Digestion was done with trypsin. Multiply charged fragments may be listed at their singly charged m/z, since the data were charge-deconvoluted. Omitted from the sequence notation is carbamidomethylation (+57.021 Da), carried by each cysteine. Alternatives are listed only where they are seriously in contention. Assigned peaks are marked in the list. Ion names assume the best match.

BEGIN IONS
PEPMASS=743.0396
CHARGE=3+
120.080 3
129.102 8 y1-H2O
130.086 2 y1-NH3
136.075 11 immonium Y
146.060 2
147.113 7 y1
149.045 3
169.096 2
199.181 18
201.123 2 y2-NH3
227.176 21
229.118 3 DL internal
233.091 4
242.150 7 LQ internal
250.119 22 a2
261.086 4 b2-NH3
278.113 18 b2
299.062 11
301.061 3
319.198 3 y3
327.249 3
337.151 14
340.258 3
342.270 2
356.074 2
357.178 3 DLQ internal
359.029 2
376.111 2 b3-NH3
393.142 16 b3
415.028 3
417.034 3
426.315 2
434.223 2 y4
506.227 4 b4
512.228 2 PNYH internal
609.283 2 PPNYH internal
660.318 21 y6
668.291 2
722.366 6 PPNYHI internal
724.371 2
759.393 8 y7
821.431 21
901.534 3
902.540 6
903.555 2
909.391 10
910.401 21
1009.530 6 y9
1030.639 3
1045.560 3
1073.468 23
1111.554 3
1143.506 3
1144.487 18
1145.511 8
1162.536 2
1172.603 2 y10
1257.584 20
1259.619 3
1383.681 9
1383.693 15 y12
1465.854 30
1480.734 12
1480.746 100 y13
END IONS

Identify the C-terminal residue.
Lysine, K.

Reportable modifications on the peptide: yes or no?
Nope.

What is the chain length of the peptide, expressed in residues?
Its length is 19 residues.

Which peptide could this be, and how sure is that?
NYDLQLPPNYHIVPEDTAK [99%]

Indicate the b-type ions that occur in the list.
b2, b3 and b4.

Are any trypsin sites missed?
None were missed.

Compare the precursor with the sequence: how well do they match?
Theoretical m/z = 743.0392, thus error = +0.6 ppm.